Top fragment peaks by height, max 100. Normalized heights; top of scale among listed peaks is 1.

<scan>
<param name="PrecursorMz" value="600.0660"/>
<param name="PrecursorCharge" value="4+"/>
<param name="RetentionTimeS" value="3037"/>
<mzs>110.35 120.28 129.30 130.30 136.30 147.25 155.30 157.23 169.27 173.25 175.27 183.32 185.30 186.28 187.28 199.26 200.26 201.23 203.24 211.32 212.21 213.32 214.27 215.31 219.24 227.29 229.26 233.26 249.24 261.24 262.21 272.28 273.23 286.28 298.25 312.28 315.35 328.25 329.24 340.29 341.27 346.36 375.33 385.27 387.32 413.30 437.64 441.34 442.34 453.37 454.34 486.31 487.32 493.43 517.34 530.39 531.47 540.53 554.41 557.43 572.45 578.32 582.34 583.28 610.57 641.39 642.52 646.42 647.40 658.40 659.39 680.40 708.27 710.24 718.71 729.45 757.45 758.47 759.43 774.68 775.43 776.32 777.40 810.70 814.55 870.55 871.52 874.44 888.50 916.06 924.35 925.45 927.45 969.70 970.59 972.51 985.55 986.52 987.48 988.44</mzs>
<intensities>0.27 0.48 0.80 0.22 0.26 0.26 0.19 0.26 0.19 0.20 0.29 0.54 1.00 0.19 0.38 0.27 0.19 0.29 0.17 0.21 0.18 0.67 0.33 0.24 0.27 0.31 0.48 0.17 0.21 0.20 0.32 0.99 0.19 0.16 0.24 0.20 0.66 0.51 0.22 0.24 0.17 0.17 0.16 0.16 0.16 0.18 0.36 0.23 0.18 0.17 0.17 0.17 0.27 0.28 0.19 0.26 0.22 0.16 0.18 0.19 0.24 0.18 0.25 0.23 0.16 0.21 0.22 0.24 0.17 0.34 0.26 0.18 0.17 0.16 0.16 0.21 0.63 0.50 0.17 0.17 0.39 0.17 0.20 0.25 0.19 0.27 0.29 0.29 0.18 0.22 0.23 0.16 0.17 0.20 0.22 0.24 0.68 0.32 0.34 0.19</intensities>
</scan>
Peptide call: VLM[Oxidation]VSSHTQDGLKPLEEALTGR - 0.99
Modified residues: oxidation on M3
Formula: C102H173N29O35S
Theoretical neutral mass: 2396.2370 Da
Matched intensity: 18%
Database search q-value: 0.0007
Measured neutral mass: 2396.235 Da
Fragment assignments:
- 175.27: y1
- 185.30: a2
- 213.32: b2
- 441.34: b4-H2O
- 517.34: y5
- 642.52: y12++
- 646.42: y6
- 775.43: y7
- 776.32: y7 M+1
- 814.55: y15++
- 871.52: b8
- 888.50: y8
- 985.55: y9
- 986.52: y9 M+1

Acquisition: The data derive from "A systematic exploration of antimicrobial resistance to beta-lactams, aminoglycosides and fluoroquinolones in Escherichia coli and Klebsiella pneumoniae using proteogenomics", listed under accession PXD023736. The sample was taken from Escherichia coli. Recorded for this sample: material: cell pellet; medium: Mueller-Hinton II broth; time: overnight culture. Protease for the digest: trypsin. Instrument used: Orbitrap Fusion Lumos. Fragmentation used: HCD. Expect fragment mass errors of up to 0.5 m/z.